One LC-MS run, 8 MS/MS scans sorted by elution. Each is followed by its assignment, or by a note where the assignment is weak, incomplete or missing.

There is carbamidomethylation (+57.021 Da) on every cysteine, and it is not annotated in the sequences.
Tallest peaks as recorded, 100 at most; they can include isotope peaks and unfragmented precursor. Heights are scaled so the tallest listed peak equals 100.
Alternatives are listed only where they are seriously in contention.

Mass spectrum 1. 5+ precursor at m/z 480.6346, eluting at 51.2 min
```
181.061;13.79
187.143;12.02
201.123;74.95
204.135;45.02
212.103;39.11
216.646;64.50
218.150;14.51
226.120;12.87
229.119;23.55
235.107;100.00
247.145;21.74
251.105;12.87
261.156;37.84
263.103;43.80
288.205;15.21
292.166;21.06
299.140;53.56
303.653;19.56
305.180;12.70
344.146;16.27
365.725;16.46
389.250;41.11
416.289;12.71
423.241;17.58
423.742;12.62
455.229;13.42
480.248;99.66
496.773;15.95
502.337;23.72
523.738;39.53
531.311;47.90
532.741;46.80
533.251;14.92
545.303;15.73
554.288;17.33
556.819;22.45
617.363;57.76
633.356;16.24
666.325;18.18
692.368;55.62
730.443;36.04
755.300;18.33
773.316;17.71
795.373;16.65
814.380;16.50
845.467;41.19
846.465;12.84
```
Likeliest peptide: KYPNSSHYSVEDFDLDIKNK (almost certain)
Fragment annotation: y(2)+ = 261.156, b(2)+ = 292.166, int VED = 344.146, y(6)++ = 365.725, y(3)+ = 389.250, y(7)++ = 423.241, y(7)++ 13C = 423.742, y(8)++ = 496.773, y(4)+ = 502.337, b(9)-H2O++ = 523.738, b(9)++ = 532.741, y(9)++ = 554.288, y(5)+ = 617.363, y(6)+ = 730.443, b(7)+ = 814.380, y(7)+ = 845.467, y(7)+ 13C = 846.465

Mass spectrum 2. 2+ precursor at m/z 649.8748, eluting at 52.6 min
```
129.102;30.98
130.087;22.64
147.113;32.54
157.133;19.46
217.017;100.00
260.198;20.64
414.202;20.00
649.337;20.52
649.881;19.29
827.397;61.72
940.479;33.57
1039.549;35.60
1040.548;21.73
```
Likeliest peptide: ERNNLAELVLK (highly likely)
Fragment annotation: y(1)-H2O+ = 129.102, y(1)-NH3+ = 130.087, y(1)+ = 147.113, y(2)+ = 260.198, b(7)++ = 414.202, b(7)+ = 827.397, b(8)+ = 940.479, b(9)+ = 1039.549, b(9)+ 13C = 1040.548

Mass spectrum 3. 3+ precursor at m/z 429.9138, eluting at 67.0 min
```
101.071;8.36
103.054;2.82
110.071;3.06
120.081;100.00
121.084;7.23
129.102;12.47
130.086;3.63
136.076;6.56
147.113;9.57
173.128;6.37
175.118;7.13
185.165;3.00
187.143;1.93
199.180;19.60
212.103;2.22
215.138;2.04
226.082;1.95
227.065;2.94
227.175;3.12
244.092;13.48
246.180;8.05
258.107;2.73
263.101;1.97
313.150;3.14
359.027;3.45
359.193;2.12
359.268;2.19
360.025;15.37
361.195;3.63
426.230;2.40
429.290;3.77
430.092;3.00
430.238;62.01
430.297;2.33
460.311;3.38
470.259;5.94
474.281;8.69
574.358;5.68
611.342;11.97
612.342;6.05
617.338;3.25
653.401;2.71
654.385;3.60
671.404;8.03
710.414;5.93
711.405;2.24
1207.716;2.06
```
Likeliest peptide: LIQDFPNTIVK (almost certain)
Fragment annotation: Q immonium = 101.071, F immonium = 120.081, F immonium 13C = 121.084, y(1)-H2O+ = 129.102, y(1)-NH3+ = 130.086, y(1)+ = 147.113, int TI-CO = 187.143, a(2)+ = 199.180, int PN = 212.103, int TI = 215.138, b(2)+ = 227.175, int QD = 244.092, y(2)+ = 246.180, int DF = 263.101, int PNT = 313.150, y(3)+ = 359.268, y(4)+ = 460.311, b(4)+ = 470.259, y(5)+ = 574.358, b(5)+ = 617.338, y(6)-H2O+ = 653.401, y(6)-NH3+ = 654.385, y(6)+ = 671.404

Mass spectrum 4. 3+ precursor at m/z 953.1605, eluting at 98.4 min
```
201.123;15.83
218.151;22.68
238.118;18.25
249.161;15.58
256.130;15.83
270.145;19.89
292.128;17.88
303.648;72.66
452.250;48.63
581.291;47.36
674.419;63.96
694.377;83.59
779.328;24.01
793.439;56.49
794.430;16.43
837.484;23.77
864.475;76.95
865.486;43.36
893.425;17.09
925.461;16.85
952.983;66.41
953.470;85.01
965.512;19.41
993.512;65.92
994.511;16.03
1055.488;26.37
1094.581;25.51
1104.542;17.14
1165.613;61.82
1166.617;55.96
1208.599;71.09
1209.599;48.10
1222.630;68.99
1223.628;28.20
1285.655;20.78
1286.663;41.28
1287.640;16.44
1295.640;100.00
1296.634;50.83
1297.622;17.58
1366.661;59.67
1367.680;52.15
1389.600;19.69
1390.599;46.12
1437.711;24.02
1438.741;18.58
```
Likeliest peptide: KLATFIYQEAGPTAASSQEAVLESFAK (almost certain)
Fragment annotation: y(2)-NH3+ = 201.123, y(2)+ = 218.151, int GPT-H2O = 238.118, int GPT = 256.130, int PTA = 270.145, int YQ = 292.128, y(4)+ = 452.250, y(5)+ = 581.291, b(6)+ = 674.419, y(6)+ = 694.377, y(7)+ = 793.439, b(7)+ = 837.484, y(8)+ = 864.475, y(9)+ = 993.512, y(9)+ 13C = 994.511, b(9)+ = 1094.581, y(10)-NH3+ = 1104.542, b(10)+ = 1165.613, b(10)+ 13C = 1166.617, y(11)+ = 1208.599, y(11)+ 13C = 1209.599, b(11)+ = 1222.630, b(11)+ 13C = 1223.628, y(12)+ = 1295.640, y(12)+ 13C = 1296.634, y(13)+ = 1366.661, y(14)+ = 1437.711

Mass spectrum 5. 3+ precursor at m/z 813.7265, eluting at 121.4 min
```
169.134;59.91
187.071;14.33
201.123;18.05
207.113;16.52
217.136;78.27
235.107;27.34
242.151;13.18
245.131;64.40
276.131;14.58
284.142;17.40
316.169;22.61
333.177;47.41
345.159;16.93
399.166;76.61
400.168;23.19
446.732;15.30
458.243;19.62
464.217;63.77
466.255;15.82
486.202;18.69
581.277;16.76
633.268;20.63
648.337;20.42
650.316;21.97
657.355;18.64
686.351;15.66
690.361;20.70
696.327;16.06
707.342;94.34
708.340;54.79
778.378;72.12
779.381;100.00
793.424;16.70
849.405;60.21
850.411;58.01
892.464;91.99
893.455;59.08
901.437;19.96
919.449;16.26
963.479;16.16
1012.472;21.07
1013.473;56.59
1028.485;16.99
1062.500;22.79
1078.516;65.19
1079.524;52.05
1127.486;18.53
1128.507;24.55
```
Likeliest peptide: QFSIIDTGGIDDVDAPFMEQIK (highly likely)
Fragment annotation: b(2)+ = 276.131, b(3)-H2O+ = 345.159, y(7)++ = 446.732, b(4)-H2O+ = 458.243, int PFMEQ = 633.268, y(5)+ = 648.337, b(6)-H2O+ = 686.351, y(6)-NH3+ = 778.378, y(7)+ = 892.464, b(9)-H2O+ = 901.437, b(9)+ = 919.449, y(8)+ = 963.479, y(9)+ = 1078.516, y(9)+ 13C = 1079.524

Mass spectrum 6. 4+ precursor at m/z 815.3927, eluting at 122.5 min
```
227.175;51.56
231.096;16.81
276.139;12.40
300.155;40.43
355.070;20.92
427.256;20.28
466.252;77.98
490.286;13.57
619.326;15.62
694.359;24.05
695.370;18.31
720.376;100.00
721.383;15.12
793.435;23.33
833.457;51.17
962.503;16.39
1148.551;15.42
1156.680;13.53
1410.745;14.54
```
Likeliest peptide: LIEAVAETDEDLM[+15.9949]MKYLEGEEITETELK (about even); else LIEAVAETDEDLMM[+15.9949]KYLEGEEITETELK (about even)
Fragment annotation, taking the likeliest candidate: b(2)+ = 227.175, int ET = 231.096, int EAV = 300.155, b(4)+ = 427.256, y(4)+ = 490.286, y(5)+ = 619.326, y(6)+ = 720.376, y(6)+ 13C = 721.383, y(7)+ = 833.457, y(8)+ = 962.503

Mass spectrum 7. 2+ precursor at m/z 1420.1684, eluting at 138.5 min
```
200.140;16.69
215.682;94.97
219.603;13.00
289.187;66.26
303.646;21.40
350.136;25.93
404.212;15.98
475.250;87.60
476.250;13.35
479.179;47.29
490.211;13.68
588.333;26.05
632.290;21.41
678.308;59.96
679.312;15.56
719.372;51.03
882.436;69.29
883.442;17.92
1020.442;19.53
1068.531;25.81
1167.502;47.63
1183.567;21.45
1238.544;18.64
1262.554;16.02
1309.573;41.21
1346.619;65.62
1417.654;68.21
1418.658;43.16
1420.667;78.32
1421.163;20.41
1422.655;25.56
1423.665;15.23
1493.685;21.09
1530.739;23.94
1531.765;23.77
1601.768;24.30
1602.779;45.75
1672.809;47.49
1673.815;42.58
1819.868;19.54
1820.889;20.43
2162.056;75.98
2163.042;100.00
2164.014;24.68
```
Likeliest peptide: AKYGEEPNMFAALAYDSVYMIADAAK (almost certain)
Fragment annotation: b(2)+ = 200.140, y(3)+ = 289.187, int YGE = 350.136, y(4)+ = 404.212, y(5)+ = 475.250, y(5)+ 13C = 476.250, int PNMF = 490.211, y(6)+ = 588.333, b(6)+ = 678.308, b(6)+ 13C = 679.312, y(7)+ = 719.372, y(8)+ = 882.436, y(8)+ 13C = 883.442, b(9)+ = 1020.442, y(10)+ = 1068.531, b(10)+ = 1167.502, y(11)+ = 1183.567, b(11)+ = 1238.544, b(12)+ = 1309.573, y(12)+ = 1346.619, y(13)+ = 1417.654, y(13)+ 13C = 1418.658, b(13)+ = 1422.655, b(13)+ 13C = 1423.665, b(14)+ = 1493.685, y(14)+ = 1530.739, y(15)+ = 1601.768, y(15)+ 13C = 1602.779, y(16)+ = 1672.809, y(16)+ 13C = 1673.815, y(17)+ = 1819.868, y(20)+ = 2162.056, y(20)+ 13C = 2163.042

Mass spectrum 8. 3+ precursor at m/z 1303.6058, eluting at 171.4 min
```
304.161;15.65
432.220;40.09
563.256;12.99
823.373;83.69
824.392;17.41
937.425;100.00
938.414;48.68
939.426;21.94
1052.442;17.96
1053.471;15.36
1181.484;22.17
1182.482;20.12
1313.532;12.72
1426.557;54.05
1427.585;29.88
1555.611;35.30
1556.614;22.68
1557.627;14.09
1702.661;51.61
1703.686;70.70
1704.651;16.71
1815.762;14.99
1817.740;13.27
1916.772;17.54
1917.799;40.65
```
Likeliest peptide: TKEVNAESALKEVTDMFVTLFENMEDNPYMQER (highly likely)
Fragment annotation: y(2)+ = 304.161, y(3)+ = 432.220, y(4)+ = 563.256, y(6)+ = 823.373, y(7)+ = 937.425, y(8)+ = 1052.442, y(9)+ = 1181.484, y(9)+ 13C = 1182.482, y(11)+ = 1426.557, y(12)+ = 1555.611, y(12)+ 13C = 1556.614, y(12)+ 13C2 = 1557.627, y(13)+ = 1702.661, y(14)+ = 1815.762

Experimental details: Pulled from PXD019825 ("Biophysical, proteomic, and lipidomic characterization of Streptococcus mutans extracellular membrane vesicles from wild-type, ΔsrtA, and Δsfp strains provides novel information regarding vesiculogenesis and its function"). The sample comes from Streptococcus mutans serotype C. Conditions of this sample: material: cytoplasmic membrane; medium: Terleckyj defined medium; genotype: srtA deletion. The digestion used trypsin. The peptides were measured on Q Exactive HF.